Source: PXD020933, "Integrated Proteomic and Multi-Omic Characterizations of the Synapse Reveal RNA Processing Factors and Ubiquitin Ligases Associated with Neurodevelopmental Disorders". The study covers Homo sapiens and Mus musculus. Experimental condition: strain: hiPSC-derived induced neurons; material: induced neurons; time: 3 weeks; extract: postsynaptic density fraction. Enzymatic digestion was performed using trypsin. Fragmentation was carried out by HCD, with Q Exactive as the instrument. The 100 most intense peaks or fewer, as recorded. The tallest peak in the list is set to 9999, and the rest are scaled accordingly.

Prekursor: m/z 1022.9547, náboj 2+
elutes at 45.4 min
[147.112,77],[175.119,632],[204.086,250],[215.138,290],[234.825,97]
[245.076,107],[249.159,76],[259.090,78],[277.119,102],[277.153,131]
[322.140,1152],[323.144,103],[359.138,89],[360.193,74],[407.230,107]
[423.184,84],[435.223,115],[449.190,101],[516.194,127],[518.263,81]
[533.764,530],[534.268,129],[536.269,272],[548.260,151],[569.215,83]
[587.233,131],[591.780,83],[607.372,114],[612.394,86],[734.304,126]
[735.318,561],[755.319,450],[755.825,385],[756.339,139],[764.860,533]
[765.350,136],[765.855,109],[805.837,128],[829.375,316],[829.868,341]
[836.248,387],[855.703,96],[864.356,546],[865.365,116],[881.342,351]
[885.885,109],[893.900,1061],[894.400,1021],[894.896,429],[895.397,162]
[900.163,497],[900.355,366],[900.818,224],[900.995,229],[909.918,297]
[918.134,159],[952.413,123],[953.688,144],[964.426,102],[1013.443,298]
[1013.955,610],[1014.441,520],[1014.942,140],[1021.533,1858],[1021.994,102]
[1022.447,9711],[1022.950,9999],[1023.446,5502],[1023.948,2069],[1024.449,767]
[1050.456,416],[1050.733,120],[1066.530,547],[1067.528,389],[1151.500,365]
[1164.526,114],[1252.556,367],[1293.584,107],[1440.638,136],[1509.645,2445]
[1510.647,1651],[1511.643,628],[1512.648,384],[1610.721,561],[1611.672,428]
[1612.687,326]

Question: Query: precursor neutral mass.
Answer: Applying (m/z − 1.00728) × 2 yields 2043.895 Da.

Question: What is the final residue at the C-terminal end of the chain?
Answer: R = arginine.

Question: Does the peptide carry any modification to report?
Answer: Yes, record carbamidomethylation on C7 and carbamidomethylation on C16.

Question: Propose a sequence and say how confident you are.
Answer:
#1 SAYITPC(cam)TTSVSNDVC(cam)NR (confident)

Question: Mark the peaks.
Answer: 175.119 (y1) | 215.138 (internal IT) | 249.159 (internal YI-CO) | 277.153 (internal YI) | 322.140 (b3) | 323.144 (b3 M+1) | 359.138 (internal TPC(cam)) | 407.230 (a4) | 435.223 (b4) | 449.190 (y3) | 518.263 (b5-H2O) | 536.269 (b5) | 548.260 (y4) | 755.319 (y13^2+) | 755.825 (y13^2+ M+1) | 805.837 (y14^2+) | 864.356 (y7) | 865.365 (y7 M+1) | 1013.955 (p-H2O^2+) | 1014.441 (p-NH3^2+) | 1014.942 (p-NH3^2+ M+1) | 1022.950 (p^2+) | 1023.446 (p^2+ M+1) | 1023.948 (p^2+ M+2) | 1024.449 (p^2+ M+3) | 1050.456 (y9) | 1151.500 (y10) | 1252.556 (y11) | 1509.645 (y13) | 1510.647 (y13 M+1) | 1511.643 (y13 M+2) | 1512.648 (y13 M+3) | 1610.721 (y14)

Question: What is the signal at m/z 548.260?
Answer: Peak at m/z 548.260, assigned y4: the last 4 residues (VCNR), charge 1+.

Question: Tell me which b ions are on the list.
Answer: b3, b4 and b5.

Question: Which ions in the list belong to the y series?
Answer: y1, y3, y4, y7, y9, y10, y11, y13 and y14.